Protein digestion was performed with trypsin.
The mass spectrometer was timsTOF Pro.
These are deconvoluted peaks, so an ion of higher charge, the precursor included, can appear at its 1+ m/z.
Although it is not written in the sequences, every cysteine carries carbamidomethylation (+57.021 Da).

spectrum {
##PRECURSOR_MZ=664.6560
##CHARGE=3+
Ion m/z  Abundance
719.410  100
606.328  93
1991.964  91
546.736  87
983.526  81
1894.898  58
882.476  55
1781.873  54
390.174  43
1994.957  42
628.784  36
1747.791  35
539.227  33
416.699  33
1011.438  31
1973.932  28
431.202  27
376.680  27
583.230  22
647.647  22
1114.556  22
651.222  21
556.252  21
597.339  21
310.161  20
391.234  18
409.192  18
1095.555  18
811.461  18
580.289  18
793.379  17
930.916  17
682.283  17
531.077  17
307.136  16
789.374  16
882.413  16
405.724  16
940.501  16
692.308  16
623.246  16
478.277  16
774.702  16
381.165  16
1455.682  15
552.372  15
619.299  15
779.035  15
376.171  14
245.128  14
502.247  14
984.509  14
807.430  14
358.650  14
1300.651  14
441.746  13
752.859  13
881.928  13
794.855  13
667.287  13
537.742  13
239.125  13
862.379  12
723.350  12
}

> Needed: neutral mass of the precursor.
The calculation (m/z − 1.00728) × 3 returns 1990.946 Da.

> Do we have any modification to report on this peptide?
None to report.

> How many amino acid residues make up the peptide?
17 residues long.

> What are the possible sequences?
PNVDEHSVMTYLSQFPK - 99%

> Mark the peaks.
719.410 is y(6); 606.328 is y(5); 1991.964 is parent; 546.736 is b(10)-H2O++; 983.526 is y(8); 1894.898 is y(16); 882.476 is y(7); 390.174 is b(7)++; 1114.556 is y(9); 391.234 is y(3); 882.413 is y(15)-NH3++; 692.308 is b(6); 381.165 is b(7)-H2O++; 1455.682 is b(13)-H2O; 1300.651 is y(11); 441.746 is y(7)++; 881.928 is y(15)-H2O++

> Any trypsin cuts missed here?
Zero.